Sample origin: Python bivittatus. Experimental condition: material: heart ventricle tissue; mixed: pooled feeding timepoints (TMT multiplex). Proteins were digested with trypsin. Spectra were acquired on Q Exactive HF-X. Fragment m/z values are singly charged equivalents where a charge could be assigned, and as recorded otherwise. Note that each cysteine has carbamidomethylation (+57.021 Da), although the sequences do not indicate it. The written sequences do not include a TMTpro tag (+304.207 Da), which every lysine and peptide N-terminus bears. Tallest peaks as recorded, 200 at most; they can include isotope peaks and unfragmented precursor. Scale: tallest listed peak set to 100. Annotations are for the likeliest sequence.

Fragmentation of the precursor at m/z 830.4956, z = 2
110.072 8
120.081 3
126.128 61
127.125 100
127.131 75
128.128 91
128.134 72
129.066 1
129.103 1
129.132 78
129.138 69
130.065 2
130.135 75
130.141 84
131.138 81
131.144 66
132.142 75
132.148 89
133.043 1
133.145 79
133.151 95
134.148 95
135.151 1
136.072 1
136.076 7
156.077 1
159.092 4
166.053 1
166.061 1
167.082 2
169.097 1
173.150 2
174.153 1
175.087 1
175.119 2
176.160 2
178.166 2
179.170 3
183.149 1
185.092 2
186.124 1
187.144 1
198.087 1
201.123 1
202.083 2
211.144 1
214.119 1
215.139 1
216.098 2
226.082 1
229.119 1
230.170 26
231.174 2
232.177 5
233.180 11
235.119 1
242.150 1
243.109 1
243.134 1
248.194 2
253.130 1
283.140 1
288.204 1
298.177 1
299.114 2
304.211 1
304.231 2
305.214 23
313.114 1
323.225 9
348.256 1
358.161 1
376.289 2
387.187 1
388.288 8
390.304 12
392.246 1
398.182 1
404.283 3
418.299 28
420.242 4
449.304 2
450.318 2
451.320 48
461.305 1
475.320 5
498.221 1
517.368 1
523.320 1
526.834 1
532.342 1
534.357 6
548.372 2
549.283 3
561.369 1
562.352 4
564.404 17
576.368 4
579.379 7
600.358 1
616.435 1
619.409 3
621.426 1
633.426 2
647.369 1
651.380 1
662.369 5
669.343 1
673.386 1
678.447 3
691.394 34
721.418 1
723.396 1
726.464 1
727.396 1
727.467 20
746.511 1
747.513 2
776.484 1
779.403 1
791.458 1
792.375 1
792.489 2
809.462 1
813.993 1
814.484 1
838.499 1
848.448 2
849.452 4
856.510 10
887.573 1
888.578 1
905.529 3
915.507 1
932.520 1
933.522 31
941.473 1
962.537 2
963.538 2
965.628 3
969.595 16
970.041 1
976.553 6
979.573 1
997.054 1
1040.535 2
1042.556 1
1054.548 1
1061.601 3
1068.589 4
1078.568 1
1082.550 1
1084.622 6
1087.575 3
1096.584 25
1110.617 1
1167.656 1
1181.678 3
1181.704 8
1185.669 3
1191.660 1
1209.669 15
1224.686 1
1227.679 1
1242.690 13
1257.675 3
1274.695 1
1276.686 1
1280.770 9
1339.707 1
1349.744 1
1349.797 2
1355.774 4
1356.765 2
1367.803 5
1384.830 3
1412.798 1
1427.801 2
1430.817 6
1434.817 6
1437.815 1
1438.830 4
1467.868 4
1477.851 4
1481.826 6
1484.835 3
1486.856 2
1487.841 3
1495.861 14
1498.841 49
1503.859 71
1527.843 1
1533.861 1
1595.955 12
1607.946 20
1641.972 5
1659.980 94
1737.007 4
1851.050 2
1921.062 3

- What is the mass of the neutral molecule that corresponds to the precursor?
  The value is 1658.977 Da, the product of (m/z − 1.00728) and 2.

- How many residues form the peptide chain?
  Peptide length = 9 residues.

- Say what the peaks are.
  451.32 (y1 +K) | 564.40 (y2 +L) | 727.47 (y3 +Y) | 856.51 (y4 +E) | 969.60 (y5 +L) | 1084.62 (y6 +D) | 1185.67 (y7 +T) | 1242.69 (y8 +G) | 418.30 (b1 +L) | 475.32 (b2 +G) | 576.37 (b3 +T) | 691.39 (b4 +D) | 933.52 (b6 +LE) | 1096.58 (b7 +Y) | 1209.67 (b8 +L) | 838.50 (y4-H2O) | 420.24 (y4-NH3(2+)) | 1167.66 (y7-H2O) | 1224.69 (y8-H2O) | 673.39 (b4-H2O) | 915.51 (b6-H2O) | 1078.57 (b7-H2O) | 1191.66 (b8-H2O) | 390.30 (a1) | 548.37 (a3) | 905.53 (a6) | 1068.59 (a7) | 1181.68 (a8) | 1659.98 (prec) | 358.16 (internal-DLE) | 387.19 (internal-GTDL) | 136.08 (imm(Y)) | 305.21 (whole tag) | 126.13 (reporter ion) | 127.13 (reporter ion) | 127.13 (reporter ion) | 128.13 (reporter ion) | 128.13 (reporter ion) | 129.13 (reporter ion) | 129.14 (reporter ion) | 130.14 (reporter ion) | 130.14 (reporter ion) | 131.14 (reporter ion) | 131.14 (reporter ion) | 132.14 (reporter ion) | 132.15 (reporter ion) | 133.15 (reporter ion) | 133.15 (reporter ion) | 134.15 (reporter ion) | 135.15 (reporter ion)

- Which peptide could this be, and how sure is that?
  LGTDLEYLK
Confidence in the match: 0.99

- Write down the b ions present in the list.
  b1, b2, b3, b4, b6, b7 and b8.

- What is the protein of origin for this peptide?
  UDP-N-acetylglucosamine--peptide N-acetylglucosaminyltransferase 110 kDa subunit (OGT, A0A9F2KWH6), residues 1006 to 1014.

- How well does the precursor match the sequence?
  Compared with the calculated m/z (830.4943), the error amounts to +1.6 ppm.